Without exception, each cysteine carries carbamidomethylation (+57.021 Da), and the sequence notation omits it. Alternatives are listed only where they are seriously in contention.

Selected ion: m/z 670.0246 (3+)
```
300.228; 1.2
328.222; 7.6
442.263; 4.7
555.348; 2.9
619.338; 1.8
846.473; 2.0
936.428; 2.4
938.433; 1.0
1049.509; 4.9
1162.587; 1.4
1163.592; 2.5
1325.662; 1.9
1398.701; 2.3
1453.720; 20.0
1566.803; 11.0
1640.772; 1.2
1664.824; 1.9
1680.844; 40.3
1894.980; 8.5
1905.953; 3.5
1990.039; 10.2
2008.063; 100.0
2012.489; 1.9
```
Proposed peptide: LK(+86.04)NLGAYIIDSDHLGHR
How sure: 90%
PTMs: hydroxyisobutyrylation on K2
Formula: C89H142N26O27
Precursor error: -0.9 ppm
Share of listed intensity explained: 90%
Source protein: Bifunctional coenzyme A synthase (Coasy, Q9DBL7)
Stretches of unproven order: G5-A6, D10-D12, H13-R17
Peaks accounted for:
* 300.228 = a2
* 328.222 = b2
* 442.263 = b3
* 555.348 = b4
* 619.338 = y5
* 846.473 = b7
* 936.428 = y8
* 1049.509 = y9
* 1162.587 = y10
* 1325.662 = y11
* 1453.720 = y13
* 1566.803 = y14
* 1680.844 = y15
* 1894.980 = y16
* 2008.063 = prec

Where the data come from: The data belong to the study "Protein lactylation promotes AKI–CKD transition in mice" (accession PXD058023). This sample is of Mus musculus origin. The sample: material: kidney. The sample was digested using trypsin. MS/MS acquired on timsTOF Pro. Fragments with a clear isotope pattern were recalculated as singly charged ions.